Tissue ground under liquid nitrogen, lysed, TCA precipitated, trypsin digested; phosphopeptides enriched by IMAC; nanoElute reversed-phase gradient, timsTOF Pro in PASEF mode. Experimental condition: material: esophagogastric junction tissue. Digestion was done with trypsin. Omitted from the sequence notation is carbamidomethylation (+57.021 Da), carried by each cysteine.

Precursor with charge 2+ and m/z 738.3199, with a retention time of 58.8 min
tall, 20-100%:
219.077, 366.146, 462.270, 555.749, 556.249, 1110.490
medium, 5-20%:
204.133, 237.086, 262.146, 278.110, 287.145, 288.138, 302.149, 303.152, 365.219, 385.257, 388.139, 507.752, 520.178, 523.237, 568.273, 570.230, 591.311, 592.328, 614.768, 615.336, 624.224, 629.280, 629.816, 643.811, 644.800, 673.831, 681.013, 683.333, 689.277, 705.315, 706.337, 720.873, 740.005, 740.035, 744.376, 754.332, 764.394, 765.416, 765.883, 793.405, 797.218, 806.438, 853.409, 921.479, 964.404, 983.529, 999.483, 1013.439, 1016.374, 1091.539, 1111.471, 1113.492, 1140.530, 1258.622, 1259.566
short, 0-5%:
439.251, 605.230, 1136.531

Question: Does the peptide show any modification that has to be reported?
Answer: Yes. Modification list: oxidation on M1.

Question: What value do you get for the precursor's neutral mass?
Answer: Neutral mass = 2 × (m/z − 1.00728) = 1474.625 Da.

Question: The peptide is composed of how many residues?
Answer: 12 amino acid residues.

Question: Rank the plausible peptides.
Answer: M(ox)AFPCFDEPAFK (99%)

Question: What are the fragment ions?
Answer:
- b2, 219.077
- b3-CH4SO, 302.149
- y3, 365.219
- b3, 366.146
- y4, 462.270
- y9²⁺, 555.749
- y9²⁺ isotope, 556.249
- y5, 591.311
- y10²⁺, 629.280
- y6, 706.337
- y7, 853.409
- y8, 1013.439
- y9, 1110.490

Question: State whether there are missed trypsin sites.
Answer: Missed sites: 0.

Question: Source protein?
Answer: Endoplasmic reticulum aminopeptidase 1 (ERAP1, Q9NZ08), residues 189 to 200.

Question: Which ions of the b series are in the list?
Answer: b2 and b3.